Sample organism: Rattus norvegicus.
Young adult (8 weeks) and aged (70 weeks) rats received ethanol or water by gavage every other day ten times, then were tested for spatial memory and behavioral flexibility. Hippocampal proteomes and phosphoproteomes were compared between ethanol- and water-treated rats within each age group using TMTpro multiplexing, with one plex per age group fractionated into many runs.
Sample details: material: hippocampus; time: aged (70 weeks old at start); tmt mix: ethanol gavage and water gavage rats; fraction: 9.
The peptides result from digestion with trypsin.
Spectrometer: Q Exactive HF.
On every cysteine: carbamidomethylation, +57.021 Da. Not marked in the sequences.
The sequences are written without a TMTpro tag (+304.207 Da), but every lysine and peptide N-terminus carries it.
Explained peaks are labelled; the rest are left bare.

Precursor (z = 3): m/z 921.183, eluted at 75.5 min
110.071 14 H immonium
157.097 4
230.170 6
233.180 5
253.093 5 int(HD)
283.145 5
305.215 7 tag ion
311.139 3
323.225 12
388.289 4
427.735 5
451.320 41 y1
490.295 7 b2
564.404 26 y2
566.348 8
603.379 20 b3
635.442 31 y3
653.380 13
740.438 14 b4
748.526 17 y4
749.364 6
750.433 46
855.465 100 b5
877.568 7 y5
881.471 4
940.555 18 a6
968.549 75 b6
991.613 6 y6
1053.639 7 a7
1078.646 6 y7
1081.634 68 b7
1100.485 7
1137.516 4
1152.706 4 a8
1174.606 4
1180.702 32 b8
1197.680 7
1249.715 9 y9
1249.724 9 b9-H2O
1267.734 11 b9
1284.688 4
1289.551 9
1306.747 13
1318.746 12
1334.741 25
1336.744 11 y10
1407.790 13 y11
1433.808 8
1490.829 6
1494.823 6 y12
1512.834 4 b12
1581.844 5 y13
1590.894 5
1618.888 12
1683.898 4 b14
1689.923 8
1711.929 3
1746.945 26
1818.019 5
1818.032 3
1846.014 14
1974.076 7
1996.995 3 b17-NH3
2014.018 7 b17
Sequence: NAIHDILVSSASGNSNELALK
Probability: 0.99
Modifications: only the fixed ones
Theoretical neutral mass: 2760.5267 Da
Backbone bonds with an ion: 18 of 20
From protein: cAMP-dependent protein kinase inhibitor alpha (Pkia, P63249)
Location: 21-41
Organism: Rattus norvegicus
Order not shown by the fragments: N1-A2, G13-N14